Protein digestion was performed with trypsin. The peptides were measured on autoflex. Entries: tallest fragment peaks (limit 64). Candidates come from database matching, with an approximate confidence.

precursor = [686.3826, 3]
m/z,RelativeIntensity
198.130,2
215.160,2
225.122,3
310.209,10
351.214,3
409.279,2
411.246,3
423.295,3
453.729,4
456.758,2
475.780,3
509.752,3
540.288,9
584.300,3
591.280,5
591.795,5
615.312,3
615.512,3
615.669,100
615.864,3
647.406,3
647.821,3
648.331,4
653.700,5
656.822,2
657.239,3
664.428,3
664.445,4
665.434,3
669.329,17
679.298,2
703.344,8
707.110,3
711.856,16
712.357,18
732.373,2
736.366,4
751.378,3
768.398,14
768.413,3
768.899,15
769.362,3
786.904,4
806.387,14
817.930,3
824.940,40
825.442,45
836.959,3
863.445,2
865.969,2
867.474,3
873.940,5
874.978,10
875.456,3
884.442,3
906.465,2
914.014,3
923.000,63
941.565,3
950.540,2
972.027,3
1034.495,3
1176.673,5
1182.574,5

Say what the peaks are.
310.209: b3, 409.279: b4, 411.246: y3, 423.295: IPVL internal, 540.288: y4, 591.280: y9(2+), 615.669: y15(3+), 669.329: y5, 703.344: y11-NH3(2+), 711.856: y11(2+), 712.357: y11(2+) M+1, 768.398: y12(2+), 768.899: y12(2+) M+1, 806.387: y6, 824.940: y13(2+), 825.442: y13(2+) M+1, 923.000: y15(2+), 1034.495: y8

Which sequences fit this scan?
VIPVLLQLFEVHEEHVR, 0.99